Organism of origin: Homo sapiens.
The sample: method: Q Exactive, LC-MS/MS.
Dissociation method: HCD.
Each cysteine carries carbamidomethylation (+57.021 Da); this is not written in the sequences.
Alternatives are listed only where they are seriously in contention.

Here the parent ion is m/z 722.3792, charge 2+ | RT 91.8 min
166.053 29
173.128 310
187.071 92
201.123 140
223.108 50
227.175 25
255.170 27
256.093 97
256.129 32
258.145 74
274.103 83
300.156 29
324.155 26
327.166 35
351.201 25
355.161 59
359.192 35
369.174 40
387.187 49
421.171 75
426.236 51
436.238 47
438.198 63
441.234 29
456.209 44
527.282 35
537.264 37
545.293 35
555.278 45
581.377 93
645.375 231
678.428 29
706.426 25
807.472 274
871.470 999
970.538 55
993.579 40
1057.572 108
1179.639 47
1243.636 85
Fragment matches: 166.053 -> y1 | 173.128 -> a2 | 187.071 -> internal-GE | 201.123 -> b2 | 227.175 -> internal-II | 256.093 -> internal-GES-H2O | 258.145 -> b3 | 274.103 -> internal-GES | 300.156 -> internal-IGE | 324.155 -> internal-PEP | 359.192 -> a4 | 369.174 -> b4-H2O | 387.187 -> b4 | 436.238 -> y7++ | 456.209 -> b5-H2O | 555.278 -> b6-H2O | 581.377 -> y5-CH4SO | 645.375 -> y5 | 706.426 -> internal-PEPRII | 807.472 -> y7-CH4SO | 871.470 -> y7 | 970.538 -> y8 | 993.579 -> y9-CH4SO | 1057.572 -> y9 | 1179.639 -> y11-CH4SO | 1243.636 -> y11
Peptide call: SIGESVPEPRIIM[+15.9949] [high, 99%]
Modified residues: oxidation on M13
Calculated mass: 1442.7439 Da
Error: -0.0 ppm
Bond coverage: 7 of 12
Species: Homo sapiens